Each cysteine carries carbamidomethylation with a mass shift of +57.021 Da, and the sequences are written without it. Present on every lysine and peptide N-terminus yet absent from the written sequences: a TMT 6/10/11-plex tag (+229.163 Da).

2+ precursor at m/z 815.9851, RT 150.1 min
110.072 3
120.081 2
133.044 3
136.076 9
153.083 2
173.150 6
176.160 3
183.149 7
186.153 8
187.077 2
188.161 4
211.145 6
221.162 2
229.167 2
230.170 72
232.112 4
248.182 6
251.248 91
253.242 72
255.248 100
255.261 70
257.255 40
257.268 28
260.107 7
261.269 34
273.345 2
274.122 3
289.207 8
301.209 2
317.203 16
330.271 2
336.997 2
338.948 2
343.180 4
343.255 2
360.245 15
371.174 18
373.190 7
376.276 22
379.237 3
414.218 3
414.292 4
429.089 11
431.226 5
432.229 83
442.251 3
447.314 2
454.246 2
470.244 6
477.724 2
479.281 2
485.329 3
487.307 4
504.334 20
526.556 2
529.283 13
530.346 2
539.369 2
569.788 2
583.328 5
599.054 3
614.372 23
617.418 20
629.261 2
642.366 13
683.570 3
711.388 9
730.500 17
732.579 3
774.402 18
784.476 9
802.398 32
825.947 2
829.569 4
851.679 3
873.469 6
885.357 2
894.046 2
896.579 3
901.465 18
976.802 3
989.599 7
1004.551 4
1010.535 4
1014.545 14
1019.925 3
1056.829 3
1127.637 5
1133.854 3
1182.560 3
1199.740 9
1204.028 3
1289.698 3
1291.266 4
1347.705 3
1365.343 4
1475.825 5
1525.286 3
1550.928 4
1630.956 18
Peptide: SDPLCVLLQK
Conf.: 0.99
Could also be: none in contention
Chemical formula: C67[13C]8H129N15[15N]2O20S
Cleavages seen: 9 of 9
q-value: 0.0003
Observed mass: 1629.956 Da
Peak assignments: 133.044 is immonium C(cam) | 230.170 is cleaved tag | 289.207 is a1 | 317.203 is b1 | 371.174 is internal PLC | 373.190 is internal LCV | 376.276 is y1 | 414.218 is b2-H2O | 432.229 is b2 | 470.244 is internal PLCV | 487.307 is y2-NH3 | 504.334 is y2 | 529.283 is b3 | 583.328 is internal PLCVL | 614.372 is a4 | 617.418 is y3 | 642.366 is b4 | 730.500 is y4 | 774.402 is a5 | 802.398 is b5 | 829.569 is y5 | 873.469 is a6 | 901.465 is b6 | 989.599 is y6 | 1014.545 is b7 | 1127.637 is b8 | 1199.740 is y8 | 1630.956 is prec

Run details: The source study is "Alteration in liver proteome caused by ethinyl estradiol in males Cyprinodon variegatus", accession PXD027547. The material is from Cyprinodon variegatus. Sample conditions: run type: fraction series; material: liver; sex: male; TMT mix: 5 ethinyl estradiol 100 ng/L pools and 5 solvent control (DMSO) pools; time: 7 days exposure. Protease used: trypsin. Data acquired on LTQ Orbitrap Elite.